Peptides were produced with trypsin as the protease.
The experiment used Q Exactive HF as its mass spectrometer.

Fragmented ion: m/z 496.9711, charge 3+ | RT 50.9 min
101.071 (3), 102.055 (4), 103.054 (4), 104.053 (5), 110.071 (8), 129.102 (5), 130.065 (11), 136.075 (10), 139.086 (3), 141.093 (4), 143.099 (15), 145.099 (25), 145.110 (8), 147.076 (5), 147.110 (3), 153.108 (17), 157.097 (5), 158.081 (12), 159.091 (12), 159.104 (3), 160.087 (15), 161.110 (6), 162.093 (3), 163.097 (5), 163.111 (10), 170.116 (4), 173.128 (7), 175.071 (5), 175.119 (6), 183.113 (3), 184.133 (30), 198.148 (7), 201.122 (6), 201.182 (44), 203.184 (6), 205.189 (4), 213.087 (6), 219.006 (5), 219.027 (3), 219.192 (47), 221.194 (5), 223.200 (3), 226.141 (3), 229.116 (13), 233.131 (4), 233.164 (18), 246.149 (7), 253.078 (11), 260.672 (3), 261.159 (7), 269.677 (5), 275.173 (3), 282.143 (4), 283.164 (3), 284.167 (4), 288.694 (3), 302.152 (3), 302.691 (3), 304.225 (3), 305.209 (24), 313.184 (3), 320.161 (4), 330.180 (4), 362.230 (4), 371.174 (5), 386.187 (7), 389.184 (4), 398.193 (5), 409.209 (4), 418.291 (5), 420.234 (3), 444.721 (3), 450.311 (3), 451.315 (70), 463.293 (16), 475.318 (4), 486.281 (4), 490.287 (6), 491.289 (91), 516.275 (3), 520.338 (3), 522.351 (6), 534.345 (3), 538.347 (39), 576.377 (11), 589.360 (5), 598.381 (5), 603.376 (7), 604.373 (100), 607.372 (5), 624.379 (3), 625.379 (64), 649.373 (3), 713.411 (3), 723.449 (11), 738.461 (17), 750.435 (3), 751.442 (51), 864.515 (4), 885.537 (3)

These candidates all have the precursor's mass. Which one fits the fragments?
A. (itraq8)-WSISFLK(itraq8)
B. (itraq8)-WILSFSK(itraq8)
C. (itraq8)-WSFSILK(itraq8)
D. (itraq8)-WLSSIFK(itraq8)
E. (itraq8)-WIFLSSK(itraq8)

Best fit: E
Matched b and y fragment ions: 2 for A, 6 for B, 2 for C, 5 for D and 10 for E.

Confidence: 99%
Fragment assignments: 147.076 -> internal SS-CO, 159.091 -> imm W, 173.128 -> internal LS-CO, 175.071 -> internal SS, 183.113 -> internal LS-H2O, 201.122 -> internal LS, 233.164 -> internal IF-CO, 260.672 -> y2-H2O++, 261.159 -> internal IF, 269.677 -> y2++, 305.209 -> cleaved tag, 451.315 -> y1, 463.293 -> a1, 491.289 -> b1, 520.338 -> y2-H2O, 538.347 -> y2, 576.377 -> a2, 604.373 -> b2, 607.372 -> y3-H2O, 625.379 -> y3, 723.449 -> a3, 738.461 -> y4, 751.442 -> b3, 864.515 -> b4, 885.537 -> y5